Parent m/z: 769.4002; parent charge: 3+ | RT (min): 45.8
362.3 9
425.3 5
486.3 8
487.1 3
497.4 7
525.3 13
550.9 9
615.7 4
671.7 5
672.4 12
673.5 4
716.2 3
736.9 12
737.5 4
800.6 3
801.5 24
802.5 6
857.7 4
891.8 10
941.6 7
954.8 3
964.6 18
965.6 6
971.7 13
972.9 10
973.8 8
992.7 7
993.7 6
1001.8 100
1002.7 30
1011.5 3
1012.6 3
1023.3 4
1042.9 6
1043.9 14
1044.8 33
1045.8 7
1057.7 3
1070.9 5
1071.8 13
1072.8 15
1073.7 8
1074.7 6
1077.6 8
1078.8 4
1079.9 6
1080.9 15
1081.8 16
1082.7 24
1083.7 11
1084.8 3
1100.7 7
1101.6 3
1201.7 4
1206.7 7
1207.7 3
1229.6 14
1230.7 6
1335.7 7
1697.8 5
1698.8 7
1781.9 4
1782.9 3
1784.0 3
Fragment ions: y6-H2O 1082.7 | b4 801.5 | b5 964.6 | y7 1229.6 | y5 971.7 | b2 525.3 | b3 672.4 | y6-H2O 13C 1083.7 | y5 13C 972.9 | y11(2+) 891.8 | y6(2+) 550.9 | b1 362.3 | b6 1077.6 | y5(2+) 486.3 | a2 497.4 | y6 1100.7 | b7 1206.7 | b8 1335.7 | b10(2+) 941.6 | b4 13C 802.5 | b5 13C 965.6 | y7 13C 1230.7 | y3 425.3 | y4 857.7 | b6 13C 1078.8 | b3 13C 673.5 | y7(2+) 615.7 | b11(2+) 1023.3 | y11 1781.9 | b12-H2O(2+) 1057.7 | y11 13C 1782.9 | b7 13C 1207.7 | y6 13C 1101.6
Possible sequences:
  [iTRAQ8plex]-GYFEYIEENK[iTRAQ8plex]YSR, probability 0.99
Elemental formula: C92[13C]14H156N24[15N]2O31
Bonds covered: 11 of 12
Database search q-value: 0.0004
Protein: Heterogeneous nuclear ribonucleoprotein U (Hnrnpu, Q6IMY8)
Neutral mass: 2305.179 Da
Residues whose order the peaks leave open: S12-R13

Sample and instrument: Sample origin: Rattus rattus. Sample details: material: INS-1E insulinoma cells; strain: INS-1E. The protease here was trypsin. Data were collected with CID fragmentation on LTQ Orbitrap Velos. Fragment masses are of low resolution, good to about 0.5 m/z.